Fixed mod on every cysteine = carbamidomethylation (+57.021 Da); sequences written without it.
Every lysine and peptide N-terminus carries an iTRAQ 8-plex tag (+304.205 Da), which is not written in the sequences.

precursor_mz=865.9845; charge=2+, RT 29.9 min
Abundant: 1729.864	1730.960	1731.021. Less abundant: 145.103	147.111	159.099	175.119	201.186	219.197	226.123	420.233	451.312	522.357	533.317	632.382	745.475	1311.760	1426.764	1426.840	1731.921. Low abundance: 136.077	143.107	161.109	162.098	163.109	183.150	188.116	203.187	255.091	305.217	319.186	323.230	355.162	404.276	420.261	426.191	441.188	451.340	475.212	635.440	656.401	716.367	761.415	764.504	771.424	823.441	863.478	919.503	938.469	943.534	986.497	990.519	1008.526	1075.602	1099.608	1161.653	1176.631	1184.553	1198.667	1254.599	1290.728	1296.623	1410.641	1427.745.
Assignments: y1 = 175.119, b1 = 420.233, b2 = 533.317, b3 = 632.382, y6 = 656.401, b4 = 745.475, b6-H2O = 943.534, b7 = 1075.602, y10 = 1099.608, y11 = 1198.667, y12 = 1311.760
Candidates, best first:
1) DIVISENPLISAR (0.99)
Error: -19.4 ppm | Share of listed intensity explained: 16% | Measured neutral mass: 1729.954 Da | Residues the ladder does not order: S5-N7, P8-A12

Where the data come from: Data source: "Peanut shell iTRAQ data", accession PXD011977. Organism(s): Arachis hypogaea. Conditions of this sample: run type: fraction series; material: shell; extract: high-pH reversed-phase peptide fraction; itraq channels: mixed treatment conditions. The digesting enzyme was trypsin. Instrument | TripleTOF 5600.